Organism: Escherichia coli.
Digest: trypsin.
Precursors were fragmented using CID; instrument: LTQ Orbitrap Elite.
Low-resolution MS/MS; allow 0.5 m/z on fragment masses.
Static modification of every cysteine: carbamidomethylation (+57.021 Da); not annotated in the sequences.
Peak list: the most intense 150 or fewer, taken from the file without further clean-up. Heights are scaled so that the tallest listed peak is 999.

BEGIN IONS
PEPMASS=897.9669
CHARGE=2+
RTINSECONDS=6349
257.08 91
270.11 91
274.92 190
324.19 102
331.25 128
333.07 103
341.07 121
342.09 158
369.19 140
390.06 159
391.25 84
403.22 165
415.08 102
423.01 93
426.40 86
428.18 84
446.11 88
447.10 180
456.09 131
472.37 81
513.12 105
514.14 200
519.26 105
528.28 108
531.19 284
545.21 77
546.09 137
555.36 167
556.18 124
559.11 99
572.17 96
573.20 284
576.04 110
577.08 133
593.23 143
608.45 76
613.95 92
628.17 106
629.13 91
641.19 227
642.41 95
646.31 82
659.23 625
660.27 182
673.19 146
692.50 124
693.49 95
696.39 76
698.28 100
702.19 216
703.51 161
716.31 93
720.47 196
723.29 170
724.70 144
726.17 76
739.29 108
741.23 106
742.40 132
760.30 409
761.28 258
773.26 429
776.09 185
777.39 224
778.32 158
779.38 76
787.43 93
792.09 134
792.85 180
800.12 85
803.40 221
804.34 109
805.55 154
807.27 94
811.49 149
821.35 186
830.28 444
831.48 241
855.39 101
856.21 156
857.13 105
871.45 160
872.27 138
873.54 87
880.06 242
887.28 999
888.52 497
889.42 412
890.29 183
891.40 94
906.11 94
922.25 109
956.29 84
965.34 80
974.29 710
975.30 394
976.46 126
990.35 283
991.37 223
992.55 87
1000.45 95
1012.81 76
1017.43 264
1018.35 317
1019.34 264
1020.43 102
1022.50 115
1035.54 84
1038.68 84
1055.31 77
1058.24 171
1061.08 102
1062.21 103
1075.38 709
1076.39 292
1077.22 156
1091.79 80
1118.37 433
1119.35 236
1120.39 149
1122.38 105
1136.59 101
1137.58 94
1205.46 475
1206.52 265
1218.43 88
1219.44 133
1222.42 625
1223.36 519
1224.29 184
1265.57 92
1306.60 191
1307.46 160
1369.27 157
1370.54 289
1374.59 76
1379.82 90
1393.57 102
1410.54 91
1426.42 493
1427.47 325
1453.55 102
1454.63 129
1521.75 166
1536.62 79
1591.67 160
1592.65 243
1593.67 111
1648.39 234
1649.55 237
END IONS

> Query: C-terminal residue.
K, lysine.

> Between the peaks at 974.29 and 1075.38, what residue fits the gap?
The spacing comes out at 101.09. That corresponds to threonine (T), residue mass 101.05.

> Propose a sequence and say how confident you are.
LVGVGFFTSGGNGAQQAGK
Confidence: 0.99

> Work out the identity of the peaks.
y3 = 274.92, y4 = 403.22, y5 = 531.19, y7 = 659.23, y8 = 773.26, y9 = 830.28, y10 = 887.28, y11 = 974.29, y12 = 1075.38, y13 = 1222.42, y15 = 1426.42, b3 = 270.11, b4 = 369.19, b6 = 573.20, b8 = 821.35, b10 = 965.34, b11 = 1022.50, b17 = 1591.67, y3-H2O = 257.08, y5-H2O = 513.12, y5-NH3 = 514.14, y7-H2O = 641.19, y11-H2O = 956.29, y13-NH3 = 1205.46, b7-H2O = 702.19, b8-H2O = 803.40, b12-H2O = 1118.37, b15-H2O = 1374.59, a6 = 545.21, y7 13C = 660.27, b8-H2O 13C = 804.34, y9 13C = 831.48, y11 13C = 975.30, y12 13C = 1076.39, b12-H2O 13C = 1119.35, y13-NH3 13C = 1206.52, y13 13C = 1223.36, y15 13C = 1427.47

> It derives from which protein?
Autoinducer 2-binding protein LsrB (lsrB, Q8XAY9), residues 36 to 54.

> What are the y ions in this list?
y3, y4, y5, y7, y8, y9, y10, y11, y12, y13 and y15.

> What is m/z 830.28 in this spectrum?
The signal at m/z 830.28 is annotated y9: the last 9 residues (GNGAQQAGK), charge 1+.

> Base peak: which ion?
The m/z 887.28 peak is y10, meaning the last 10 residues (GGNGAQQAGK), charge 1+.